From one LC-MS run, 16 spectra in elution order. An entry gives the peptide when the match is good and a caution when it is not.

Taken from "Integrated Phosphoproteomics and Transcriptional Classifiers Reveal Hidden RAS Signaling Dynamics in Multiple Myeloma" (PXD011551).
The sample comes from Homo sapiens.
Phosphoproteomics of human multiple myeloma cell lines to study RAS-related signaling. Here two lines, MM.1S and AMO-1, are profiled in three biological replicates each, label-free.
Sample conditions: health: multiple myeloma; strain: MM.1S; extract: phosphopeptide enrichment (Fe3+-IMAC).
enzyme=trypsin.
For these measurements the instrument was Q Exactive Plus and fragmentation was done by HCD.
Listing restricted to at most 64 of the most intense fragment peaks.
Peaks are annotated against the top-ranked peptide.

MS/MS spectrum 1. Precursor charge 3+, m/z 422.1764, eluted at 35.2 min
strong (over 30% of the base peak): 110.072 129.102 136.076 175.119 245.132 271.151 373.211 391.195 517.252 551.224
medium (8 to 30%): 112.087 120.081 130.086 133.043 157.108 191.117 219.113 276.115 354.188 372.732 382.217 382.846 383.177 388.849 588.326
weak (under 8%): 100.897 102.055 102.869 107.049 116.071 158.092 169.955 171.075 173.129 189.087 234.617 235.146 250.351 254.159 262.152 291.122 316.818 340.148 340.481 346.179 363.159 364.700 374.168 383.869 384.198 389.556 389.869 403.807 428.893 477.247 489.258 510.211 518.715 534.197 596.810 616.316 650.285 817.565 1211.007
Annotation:
175.119,y1 +R
391.195,y3 +SE
551.224,y4 +C[Carbamidomethyl]
276.115,y4(2+)
650.285,y5 +V
271.151,b2 +RN
157.108,y1-18
158.092,y1-17
374.168,y3-17
534.197,y4-17
354.188,b3-98
517.252,b4-98
616.316,b5-98
102.055,Imm-E
112.087,Imm-R-17
133.043,Imm-C(cam)
136.076,Imm-Y
Possible identities: {"RNT[Phospho]YVC[Carbamidomethyl]SER": "very high, 99%"}
Modified residues: phosphorylation on T3 and carbamidomethylation on C6; Calculated monoisotopic mass: 1263.5067 Da; Residues whose order the peaks leave open: R1-N2, T3-Y4, S7-E8

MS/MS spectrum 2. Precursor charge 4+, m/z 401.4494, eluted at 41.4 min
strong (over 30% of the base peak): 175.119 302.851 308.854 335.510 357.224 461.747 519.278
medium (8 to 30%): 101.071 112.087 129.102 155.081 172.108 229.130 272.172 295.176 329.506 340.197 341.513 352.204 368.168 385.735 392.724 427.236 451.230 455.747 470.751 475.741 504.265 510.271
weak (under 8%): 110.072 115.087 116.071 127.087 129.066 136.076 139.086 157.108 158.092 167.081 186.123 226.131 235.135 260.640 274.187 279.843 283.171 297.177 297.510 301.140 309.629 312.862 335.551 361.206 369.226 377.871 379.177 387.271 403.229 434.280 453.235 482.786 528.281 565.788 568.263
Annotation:
175.119,y1 +R
403.229,y3 +LD
392.724,y6(2+) +PQR
568.263,y9(2+) +PSS[Phospho]
379.177,y9(3+)
186.123,b2 +KG
340.197,b4 +PG
157.108,y1-18
158.092,y1-17
427.236,y7-98(2+)
470.751,y8-98(2+)
519.278,y9-98(2+)
451.230,b5-17
101.071,Imm-Q
112.087,Imm-R-17
Possible identities: {"KGPGQPSS[Phospho]PQRLDR": "high, 95%"}
Modified residues: phosphorylation on S8; Calculated monoisotopic mass: 1601.7675 Da; Residues whose order the peaks leave open: K1-G2, P3-G4, P6-S8, P9-R11, L12-D13

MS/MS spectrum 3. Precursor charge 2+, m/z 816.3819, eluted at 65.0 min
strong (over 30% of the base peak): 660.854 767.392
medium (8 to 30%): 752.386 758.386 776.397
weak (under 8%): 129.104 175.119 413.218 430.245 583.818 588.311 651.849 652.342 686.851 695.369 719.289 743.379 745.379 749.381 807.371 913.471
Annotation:
175.119,y1 +R
430.245,y4 +PAS
588.311,y6 +GT
913.471,y9 +PVE
583.818,y11(2+) +PR
660.854,y13(2+) +PG
719.289,b7
413.218,y4-17
651.849,y13-18(2+)
652.342,y13-17(2+)
695.369,y14-98(2+)
767.392,prec-98(2+)
807.371,prec-18(2+)
Possible identities: {"GSS[Phospho]PGPRPVEGTPASR": "high, 90%"}
Modified residues: phosphorylation on S3; Calculated monoisotopic mass: 1630.7464 Da; Residues whose order the peaks leave open: G1-S3, P4-G5, P6-R7, P8-E10, G11-T12, P13-S15

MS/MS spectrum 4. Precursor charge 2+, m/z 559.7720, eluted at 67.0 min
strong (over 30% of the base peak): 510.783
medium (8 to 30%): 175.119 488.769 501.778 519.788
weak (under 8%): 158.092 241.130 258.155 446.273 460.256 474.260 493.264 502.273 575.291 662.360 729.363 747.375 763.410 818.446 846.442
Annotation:
175.119,y1 +R
446.273,y4 +ATV
258.155,b2 +TR
158.092,y1-17
662.360,y6-98
763.410,y7-98
460.256,y8-98(2+)
241.130,b2-17
575.291,b5-98
747.375,b7-98
846.442,b8-98
510.783,prec-98(2+)
Possible identities: {"TRTFS[Phospho]ATVR": "moderate, 80%", "TRT[Phospho]FSATVR": "very low, 20%"}
The site of the modification is ambiguous.

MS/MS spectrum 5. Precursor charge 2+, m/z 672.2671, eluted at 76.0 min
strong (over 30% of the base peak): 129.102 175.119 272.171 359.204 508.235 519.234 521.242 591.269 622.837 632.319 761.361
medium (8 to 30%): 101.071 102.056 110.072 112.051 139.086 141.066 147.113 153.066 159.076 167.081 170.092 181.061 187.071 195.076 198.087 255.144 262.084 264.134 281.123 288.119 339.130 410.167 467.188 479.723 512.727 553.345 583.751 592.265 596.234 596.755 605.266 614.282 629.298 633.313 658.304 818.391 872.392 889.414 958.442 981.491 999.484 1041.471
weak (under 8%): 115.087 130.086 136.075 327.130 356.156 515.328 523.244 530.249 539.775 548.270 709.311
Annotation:
175.119,y1 +R
272.171,y2 +P
359.204,y3 +S
519.234,y4 +C[Carbamidomethyl]
632.319,y5 +I
761.361,y6 +E
889.414,y7 +Q
187.071,b2 +AD
288.119,b3 +T
255.144,y2-17
872.392,y7-17
958.442,y8-98
479.723,y8-98(2+)
530.249,y9-98(2+)
159.076,a2
101.071,Imm-Q
102.056,Imm-E
Possible identities: {"ADTS[Phospho]QEIC[Carbamidomethyl]SPR": "very high, 99%"}
Modified residues: phosphorylation on S4 and carbamidomethylation on C8; Calculated monoisotopic mass: 1342.5224 Da; Residues whose order the peaks leave open: A1-D2

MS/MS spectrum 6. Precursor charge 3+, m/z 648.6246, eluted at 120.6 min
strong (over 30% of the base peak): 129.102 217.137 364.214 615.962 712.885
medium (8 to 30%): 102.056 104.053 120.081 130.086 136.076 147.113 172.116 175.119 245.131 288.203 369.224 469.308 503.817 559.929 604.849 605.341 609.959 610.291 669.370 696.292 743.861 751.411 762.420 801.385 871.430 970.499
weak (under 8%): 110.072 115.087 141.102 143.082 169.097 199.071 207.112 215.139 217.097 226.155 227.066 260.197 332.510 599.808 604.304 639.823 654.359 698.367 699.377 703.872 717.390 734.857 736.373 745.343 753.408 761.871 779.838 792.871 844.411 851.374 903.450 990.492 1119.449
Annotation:
175.119,y1 +R
369.224,y3 +PP
654.359,y6 +PST
751.411,y7 +P
245.131,b2 +MI
801.385,y15-98(2+)
217.137,a2
615.962,prec-98(3+)
104.053,Imm-M
110.072,Imm-H
Possible identities: {"MITNSLNHDS[Phospho]PPSTPPR": "moderate, 80%"}

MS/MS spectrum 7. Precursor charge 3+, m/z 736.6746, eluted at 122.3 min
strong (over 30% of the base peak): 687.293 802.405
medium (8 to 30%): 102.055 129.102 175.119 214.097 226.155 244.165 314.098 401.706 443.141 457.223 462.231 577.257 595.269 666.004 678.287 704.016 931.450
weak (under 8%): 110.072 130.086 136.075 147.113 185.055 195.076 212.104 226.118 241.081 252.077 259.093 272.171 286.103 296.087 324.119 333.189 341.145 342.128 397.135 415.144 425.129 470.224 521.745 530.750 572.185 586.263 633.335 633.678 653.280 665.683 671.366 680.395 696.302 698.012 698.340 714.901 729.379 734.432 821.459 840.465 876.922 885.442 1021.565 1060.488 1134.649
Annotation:
147.113,y1 +K
244.165,y2 +P
729.379,y13(2+)
876.922,y15(2+) +KS[Phospho]
212.104,b2 +NP
341.145,b3 +E
129.102,y1-18
130.086,y1-17
226.155,y2-18
734.432,y7-98
821.459,y8-98
680.395,y13-98(2+)
195.076,b2-17
324.119,b3-17
704.016,prec-98(3+)
102.055,Imm-E
Possible identities: {"NPEDKS[Phospho]PQLSLSPRPAS[Phospho]PK": "moderate, 75%", "NPEDKS[Phospho]PQLSLS[Phospho]PRPASPK": "very low, 15%"}
The site of the modification is ambiguous.

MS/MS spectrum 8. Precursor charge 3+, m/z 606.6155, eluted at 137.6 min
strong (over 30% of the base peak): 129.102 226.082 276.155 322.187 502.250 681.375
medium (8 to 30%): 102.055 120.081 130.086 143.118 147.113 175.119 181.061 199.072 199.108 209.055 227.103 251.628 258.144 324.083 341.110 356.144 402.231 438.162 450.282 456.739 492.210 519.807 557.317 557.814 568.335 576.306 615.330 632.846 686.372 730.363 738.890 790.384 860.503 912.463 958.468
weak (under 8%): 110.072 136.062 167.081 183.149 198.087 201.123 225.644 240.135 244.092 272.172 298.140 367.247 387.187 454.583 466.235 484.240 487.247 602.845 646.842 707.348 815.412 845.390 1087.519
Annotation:
147.113,y1 +K
276.155,y2 +E
502.250,y4 +PE
251.628,y4(2+)
615.330,y5 +L
686.372,y6 +A
815.412,y7 +E
912.463,y8 +P
456.739,y8(2+)
730.363,y12(2+)
487.247,y12(3+)
244.092,b2 +EN
129.102,y1-18
130.086,y1-17
258.144,y2-18
387.187,y3-18
484.240,y4-18
576.306,y10-98(2+)
632.846,y11-98(2+)
681.375,y12-98(2+)
738.890,y13-98(2+)
226.082,b2-18
341.110,b3-18
438.162,b4-18
707.348,b6-18
102.055,a1
199.108,internal PE-28
227.103,internal PE
298.140,internal PEA
356.144,internal PEE
367.247,internal PLR
Possible identities: {"ENDPLRT[Phospho]PEALPEEK": "very high, 99%"}
Modified residues: phosphorylation on T7; Calculated monoisotopic mass: 1816.8244 Da; Residues whose order the peaks leave open: E1-N2, P4-T7, P12-E13

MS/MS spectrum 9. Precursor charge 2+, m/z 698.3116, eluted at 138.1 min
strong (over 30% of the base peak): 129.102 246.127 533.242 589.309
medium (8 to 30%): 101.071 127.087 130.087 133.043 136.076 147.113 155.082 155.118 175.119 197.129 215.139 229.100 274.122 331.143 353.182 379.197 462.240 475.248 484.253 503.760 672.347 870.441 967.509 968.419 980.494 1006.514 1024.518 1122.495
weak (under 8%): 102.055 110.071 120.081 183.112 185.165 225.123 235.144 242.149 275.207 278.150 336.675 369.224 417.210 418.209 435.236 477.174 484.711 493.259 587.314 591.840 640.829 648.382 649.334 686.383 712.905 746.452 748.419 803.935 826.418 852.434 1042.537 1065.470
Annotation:
175.119,y1 +R
435.236,y3 +PY
589.309,y5 +PG
968.419,y8 +PTT[Phospho]
484.711,y8(2+)
1065.470,y9 +P
533.242,y9(2+)
1122.495,y10 +G
274.122,b2 +C[Carbamidomethyl]L
331.143,b3 +G
418.209,y3-17
672.347,y6-98
336.675,y6-98(2+)
870.441,y8-98
484.253,y9-98(2+)
1024.518,y10-98
133.043,a1
246.127,a2
127.087,internal GP-28
155.082,internal GP
353.182,internal GPPT
477.174,internal PPTT[Phospho]
136.076,Imm-Y
Possible identities: {"C[Carbamidomethyl]LGPPTT[Phospho]PGPYR": "very high, 98%"}
Modified residues: carbamidomethylation on C1 and phosphorylation on T7; Calculated monoisotopic mass: 1394.6054 Da; Residues whose order the peaks leave open: C1-L2, P5-T7, P8-G9, P10-Y11

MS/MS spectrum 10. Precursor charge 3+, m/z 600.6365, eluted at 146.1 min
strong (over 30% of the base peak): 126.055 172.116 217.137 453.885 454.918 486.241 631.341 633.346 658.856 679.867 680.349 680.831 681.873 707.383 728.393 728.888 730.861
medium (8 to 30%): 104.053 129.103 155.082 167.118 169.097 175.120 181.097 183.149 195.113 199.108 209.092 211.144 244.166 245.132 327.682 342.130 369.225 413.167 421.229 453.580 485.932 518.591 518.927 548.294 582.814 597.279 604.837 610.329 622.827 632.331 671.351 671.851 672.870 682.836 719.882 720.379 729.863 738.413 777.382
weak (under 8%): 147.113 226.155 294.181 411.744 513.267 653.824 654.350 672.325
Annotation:
147.113,y1 +K
244.166,y2 +P
597.279,y10(2+)
653.824,y11(2+) +L
730.861,y13(2+) +PG
129.103,y1-18
226.155,y2-18
513.267,y5-98
548.294,y10-98(2+)
604.837,y11-98(2+)
633.346,y12-98(2+)
681.873,y13-98(2+)
738.413,y14-98(2+)
209.092,b2-18
199.108,a2
Possible identities: {"EPLPGLTREPVAES[Phospho]PK": "very high, 98%"}
Modified residues: phosphorylation on S14; Calculated monoisotopic mass: 1798.8866 Da; Residues whose order the peaks leave open: E1-L3, P4-G5, T7-S14

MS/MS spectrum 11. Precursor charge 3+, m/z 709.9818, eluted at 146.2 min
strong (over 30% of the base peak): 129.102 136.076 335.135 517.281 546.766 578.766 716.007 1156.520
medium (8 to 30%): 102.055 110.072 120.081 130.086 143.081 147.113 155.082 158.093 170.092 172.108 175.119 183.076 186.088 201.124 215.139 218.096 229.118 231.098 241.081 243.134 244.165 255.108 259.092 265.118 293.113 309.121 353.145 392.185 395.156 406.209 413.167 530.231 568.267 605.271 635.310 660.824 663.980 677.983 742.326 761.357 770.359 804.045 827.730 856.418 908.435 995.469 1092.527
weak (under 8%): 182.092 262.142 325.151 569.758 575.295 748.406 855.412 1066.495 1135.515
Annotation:
147.113,y1 +K
244.165,y2 +P
605.271,y5 +SNC[Carbamidomethyl]
742.326,y6 +H
855.412,y7 +L
530.231,y9(2+) +GM[Oxidation]
1156.520,y10 +P
578.766,y10(2+)
635.310,y11(2+) +L
129.102,y1-18
130.086,y1-17
995.469,y9-64
1092.527,y10-64
546.766,y10-64(2+)
569.758,y10-18(2+)
182.092,b2-18
183.076,b2-17
761.357,b7-98
172.108,a2
392.185,internal VEY
102.055,Imm-E
110.072,Imm-H
136.076,Imm-Y
Possible identities: {"QAS[Phospho]TVEYLPGM[Oxidation]LHSNC[Carbamidomethyl]PK": "low, 50%", "QAST[Phospho]VEYLPGM[Oxidation]LHSNC[Carbamidomethyl]PK": "low, 40%"}
The site of the modification is ambiguous.

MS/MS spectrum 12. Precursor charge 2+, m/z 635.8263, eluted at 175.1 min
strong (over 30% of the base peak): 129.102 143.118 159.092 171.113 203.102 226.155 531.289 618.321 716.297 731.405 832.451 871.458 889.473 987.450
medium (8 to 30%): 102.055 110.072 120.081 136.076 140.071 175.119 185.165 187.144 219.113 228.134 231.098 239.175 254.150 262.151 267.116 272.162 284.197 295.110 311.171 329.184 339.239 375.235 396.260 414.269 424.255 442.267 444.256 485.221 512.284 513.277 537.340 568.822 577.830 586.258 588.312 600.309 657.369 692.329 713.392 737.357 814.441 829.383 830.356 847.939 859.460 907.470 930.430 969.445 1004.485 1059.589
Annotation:
175.119,y1 +R
262.151,y2 +S
375.235,y3 +L
716.297,y6 +SSS[Phospho]
829.383,y7 +L
930.430,y8 +T
987.450,y9 +G
171.113,b2 +LG
284.197,b3 +L
442.267,b5 +GT
444.256,y4-98
531.289,y5-98
618.321,y6-98
731.405,y7-98
832.451,y8-98
889.473,y9-98
969.445,y9-18
485.221,y9-18(2+)
1059.589,y11-98
424.255,b5-18
537.340,b6-18
143.118,a2
414.269,a5
228.134,internal GLG
254.150,internal LGT-18
272.162,internal LGT
329.184,internal GLGT
Possible identities: {"LGLGTLSSS[Phospho]LSR": "high, 95%"}
Modified residues: phosphorylation on S9; Calculated monoisotopic mass: 1269.6330 Da; Residues whose order the peaks leave open: L1-G2, S7-S9

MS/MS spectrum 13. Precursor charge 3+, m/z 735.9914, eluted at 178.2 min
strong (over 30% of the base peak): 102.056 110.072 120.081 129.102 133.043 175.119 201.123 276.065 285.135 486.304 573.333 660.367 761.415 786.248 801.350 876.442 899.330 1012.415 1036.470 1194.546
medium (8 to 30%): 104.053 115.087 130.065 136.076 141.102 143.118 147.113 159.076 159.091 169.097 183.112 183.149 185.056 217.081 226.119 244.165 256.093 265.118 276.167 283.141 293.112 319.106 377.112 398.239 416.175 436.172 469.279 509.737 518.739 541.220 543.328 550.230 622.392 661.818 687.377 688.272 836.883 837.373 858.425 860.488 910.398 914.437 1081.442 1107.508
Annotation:
175.119,y1 +R
276.167,y2 +T
486.304,y4 +PL
573.333,y5 +S
660.367,y6 +S
761.415,y7 +T
876.442,y8 +D
1036.470,y9 +C[Carbamidomethyl]
518.739,y9(2+)
1107.508,y10 +A
1194.546,y11 +S
786.248,b6
899.330,b7 +L
1012.415,b8 +L
550.230,b9(2+) +S
469.279,y4-17
858.425,y8-18
509.737,y9-18(2+)
688.272,b6-98
801.350,b7-98
914.437,b8-98
1081.442,b9-18
541.220,b9-18(2+)
159.076,internal SA
183.112,internal LS-18
201.123,internal LS
217.081,internal DT
276.065,internal C[Carbamidomethyl]D
319.106,internal SAC[Carbamidomethyl]
377.112,internal C[Carbamidomethyl]DT
104.053,Imm-M
133.043,Imm-C(cam)
Possible identities: {"TRS[Phospho]MDDLLSAC[Carbamidomethyl]DTSSPLTR": "moderate, 80%", "T[Phospho]RSMDDLLSAC[Carbamidomethyl]DTSSPLTR": "very low, 20%"}
The site of the modification is ambiguous.

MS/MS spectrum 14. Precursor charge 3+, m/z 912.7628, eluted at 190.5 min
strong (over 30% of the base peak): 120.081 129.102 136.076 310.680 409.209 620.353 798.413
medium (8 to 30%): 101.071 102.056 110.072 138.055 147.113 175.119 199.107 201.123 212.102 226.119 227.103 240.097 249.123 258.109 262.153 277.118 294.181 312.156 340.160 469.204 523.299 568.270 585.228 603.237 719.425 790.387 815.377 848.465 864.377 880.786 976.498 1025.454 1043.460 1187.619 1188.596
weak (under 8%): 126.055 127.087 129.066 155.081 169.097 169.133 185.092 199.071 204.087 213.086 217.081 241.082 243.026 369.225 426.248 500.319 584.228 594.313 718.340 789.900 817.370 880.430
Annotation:
175.119,y1 +R
369.225,y3 +PP
426.248,y4 +G
523.299,y5 +P
262.153,y5(2+)
620.353,y6 +P
310.680,y6(2+)
719.425,y7 +V
848.465,y8 +E
1187.619,y11 +PNQ
594.313,y11(2+)
798.413,y15(2+)
258.109,b2 +EQ
789.900,y15-17(2+)
240.097,b2-18
241.082,b2-17
603.237,b5-18
817.370,b7-98
1043.460,b9-98
102.056,a1
127.087,internal PG-28
155.081,internal PG
185.092,internal DP-28
199.071,internal DT-18
199.107,internal PE-28
212.102,internal PN
213.086,internal DP
217.081,internal DT
227.103,internal PE
294.181,internal PPV
312.156,internal PVD
340.160,internal PNQ
409.209,internal PPVD
469.204,internal PNQE
568.270,internal PNQEV
101.071,Imm-Q
120.081,Imm-F
Possible identities: {"EQFDTLT[Phospho]PEPPVDPNQEVPPGPPR": "moderate, 65%", "EQFDT[Phospho]LTPEPPVDPNQEVPPGPPR": "very low, 20%"}
The site of the modification is ambiguous.

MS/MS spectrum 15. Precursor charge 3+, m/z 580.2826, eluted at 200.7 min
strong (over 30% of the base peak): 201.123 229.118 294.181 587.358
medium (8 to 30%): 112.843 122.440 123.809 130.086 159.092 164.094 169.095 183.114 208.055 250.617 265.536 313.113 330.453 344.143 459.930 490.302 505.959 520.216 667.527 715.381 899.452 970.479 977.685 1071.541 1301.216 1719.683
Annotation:
294.181,y2 +FK
490.302,y4 +PV
587.358,y5 +P
229.118,b2 +LD
130.086,y1-17
899.452,y8-98
1071.541,y10-98
201.123,a2
344.143,internal DLD
Possible identities: {"LDLDLTADS[Phospho]QPPVFK": "moderate, 80%", "LDLDLT[Phospho]ADSQPPVFK": "very low, 10%"}
The site of the modification is ambiguous.

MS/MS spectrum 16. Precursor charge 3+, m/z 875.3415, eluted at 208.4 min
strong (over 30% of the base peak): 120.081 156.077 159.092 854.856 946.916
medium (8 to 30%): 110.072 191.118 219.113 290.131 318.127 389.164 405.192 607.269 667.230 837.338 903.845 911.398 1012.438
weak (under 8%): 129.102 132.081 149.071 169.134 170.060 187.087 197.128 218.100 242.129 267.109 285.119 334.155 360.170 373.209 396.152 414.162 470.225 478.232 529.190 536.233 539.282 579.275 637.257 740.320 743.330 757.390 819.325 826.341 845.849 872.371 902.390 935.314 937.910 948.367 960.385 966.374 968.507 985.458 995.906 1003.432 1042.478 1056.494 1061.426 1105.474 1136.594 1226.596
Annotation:
156.077,y1 +H
285.119,y2 +E
414.162,y3 +E
529.190,y4 +D
219.113,b2 +AF
405.192,b3 +W
536.233,b4 +M
607.269,b5 +A
267.109,y2-18
396.152,y3-18
935.314,y8-98
903.845,y16-98(2+)
960.385,y17-98(2+)
995.906,y18-98(2+)
1061.426,y19-98(2+)
191.118,a2
579.275,a5
290.131,internal WM-28
318.127,internal WM
334.155,internal FW
389.164,internal WMA
110.072,Imm-H
120.081,Imm-F
159.092,Imm-W
Possible identities: {"AFWMAIGGDRDEIEGLS[Phospho]S[Phospho]DEEH": "high, 90%"}
Modified residues: phosphorylation on S17 and phosphorylation on S18; Calculated monoisotopic mass: 2622.9975 Da; Residues whose order the peaks leave open: A1-F2, I6-S18